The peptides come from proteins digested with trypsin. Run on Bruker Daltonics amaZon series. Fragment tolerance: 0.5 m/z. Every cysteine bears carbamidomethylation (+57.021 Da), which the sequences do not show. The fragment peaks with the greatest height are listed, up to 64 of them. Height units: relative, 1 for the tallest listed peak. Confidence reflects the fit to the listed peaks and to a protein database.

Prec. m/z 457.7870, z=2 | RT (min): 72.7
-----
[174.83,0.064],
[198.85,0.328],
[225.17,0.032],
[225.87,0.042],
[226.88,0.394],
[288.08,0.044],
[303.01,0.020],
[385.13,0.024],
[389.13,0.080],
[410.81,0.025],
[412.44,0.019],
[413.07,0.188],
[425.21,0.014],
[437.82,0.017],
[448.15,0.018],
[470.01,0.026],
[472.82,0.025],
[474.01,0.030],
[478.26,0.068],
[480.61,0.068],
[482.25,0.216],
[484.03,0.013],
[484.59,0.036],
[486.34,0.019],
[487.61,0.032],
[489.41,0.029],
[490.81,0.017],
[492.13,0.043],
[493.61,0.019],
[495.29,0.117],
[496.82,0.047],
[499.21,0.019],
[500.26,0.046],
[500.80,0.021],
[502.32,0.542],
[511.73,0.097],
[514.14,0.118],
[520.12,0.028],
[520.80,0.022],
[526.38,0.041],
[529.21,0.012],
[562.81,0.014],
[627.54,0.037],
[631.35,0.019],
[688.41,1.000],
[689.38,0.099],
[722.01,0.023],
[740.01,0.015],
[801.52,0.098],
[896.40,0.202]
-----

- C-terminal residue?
  Arginine, i.e. R.

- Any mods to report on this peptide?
  None.

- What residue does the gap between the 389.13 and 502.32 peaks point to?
  It works out to 113.19, which fits leucine or isoleucine (L/I) (residue mass 113.08).

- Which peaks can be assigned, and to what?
  a2 198.85
b2 226.88
y2 288.08
a4 385.13
y3 389.13
b4 413.07
y4 502.32
b5 526.38
y6 688.41
y6 isotope 689.38
y7 801.52

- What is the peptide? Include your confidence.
  IIGEITIR [firm, 99%]

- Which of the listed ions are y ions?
  y2, y3, y4, y6 and y7.

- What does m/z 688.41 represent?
  The ion y6 gives the peak at m/z 688.41; it corresponds to the last 6 residues (GEITIR), charge 1+.

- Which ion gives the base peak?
  The peak at m/z 688.41 belongs to y6, i.e. the last 6 residues (GEITIR), charge 1+.

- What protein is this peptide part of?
  AroF2: predicted phospho-2-dehydro-3-deoxyheptonate aldolase (aroF2, K0NL22), residues 429 to 436.